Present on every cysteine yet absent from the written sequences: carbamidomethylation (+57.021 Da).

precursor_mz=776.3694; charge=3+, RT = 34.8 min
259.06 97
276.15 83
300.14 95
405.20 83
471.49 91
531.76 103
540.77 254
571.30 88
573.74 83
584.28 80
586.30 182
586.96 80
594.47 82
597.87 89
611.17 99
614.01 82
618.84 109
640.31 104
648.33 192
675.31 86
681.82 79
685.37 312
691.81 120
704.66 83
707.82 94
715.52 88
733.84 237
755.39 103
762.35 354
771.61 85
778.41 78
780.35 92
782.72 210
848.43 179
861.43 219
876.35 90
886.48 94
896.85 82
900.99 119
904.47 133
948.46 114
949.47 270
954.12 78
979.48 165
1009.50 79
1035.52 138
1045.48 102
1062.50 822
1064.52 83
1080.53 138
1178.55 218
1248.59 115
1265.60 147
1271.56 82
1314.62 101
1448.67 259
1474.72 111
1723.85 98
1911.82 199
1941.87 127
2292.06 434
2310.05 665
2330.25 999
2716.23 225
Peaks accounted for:
1062.50,y9
762.35,y6
685.37,b6
1448.67,b13-H2O
540.77,b9++
733.84,b13++
861.43,y7
586.30,b5
848.43,b7
979.48,b8
1265.60,b11
1080.53,b9
1248.59,b11-NH3
948.46,y8
531.76,b9-H2O++
1045.48,y9-NH3
276.15,y2
405.20,y3
681.82,b12-NH3++
Proposed peptide: YATHLVYMTNANSVDELEEK (confidence 99%)
Mods: none | Formula: C101H155N25O36S | Calculated mass: 2326.0787 Da | Matched intensity: 37% | Cleavages seen: 11 of 19 | Observed mass: 2326.086 Da | Order not fixed by the main ion series: Y1-L5, N10-A11, D15-L17, E19-K20

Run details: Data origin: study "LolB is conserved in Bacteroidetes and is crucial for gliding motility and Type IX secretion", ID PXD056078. Sample origin: Flavobacterium johnsoniae. Proteolysis was carried out with trypsin. The instrument was timsTOF Pro.